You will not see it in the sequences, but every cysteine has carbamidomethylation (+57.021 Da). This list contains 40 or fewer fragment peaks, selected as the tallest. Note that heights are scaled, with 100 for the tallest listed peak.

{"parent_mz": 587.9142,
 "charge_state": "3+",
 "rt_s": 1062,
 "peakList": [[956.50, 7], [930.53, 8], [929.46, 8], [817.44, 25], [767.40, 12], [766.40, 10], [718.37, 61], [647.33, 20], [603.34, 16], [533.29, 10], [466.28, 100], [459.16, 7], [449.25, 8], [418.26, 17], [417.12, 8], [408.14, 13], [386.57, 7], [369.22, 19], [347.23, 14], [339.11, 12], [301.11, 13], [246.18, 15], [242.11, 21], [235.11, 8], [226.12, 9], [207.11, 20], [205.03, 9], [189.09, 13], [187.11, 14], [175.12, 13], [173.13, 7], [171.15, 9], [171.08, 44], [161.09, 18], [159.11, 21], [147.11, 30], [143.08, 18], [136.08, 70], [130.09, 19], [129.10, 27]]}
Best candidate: VSGVECM(ox)IVANDATVK with an iron(III) ion in place of three protons (+52.911 Da) (unlocalised) 90%
Taxon: Mus musculus
Measured neutral mass: 1760.721 Da
Interpreted peaks: y1 +K = 147.11, y2 +V = 246.18, y3 +T = 347.23, y4 +A = 418.26, y5 +D = 533.29, y6 +N = 647.33, y7 +A = 718.37, y8 +V = 817.44, y9 +I = 930.53, b2 +VS = 187.11, y1-H2O = 129.10, y1-NH3 = 130.09, b3-H2O = 226.12, a2 = 159.11, internal-AND = 301.11

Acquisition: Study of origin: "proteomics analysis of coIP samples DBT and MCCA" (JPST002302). The sample was prepared from Mus musculus. Sample details: genotype: wild type; treatment: anti-MCCA antibody pull-down. Proteolysis was carried out with trypsin. MS/MS on Q Exactive, fragmentation by HCD.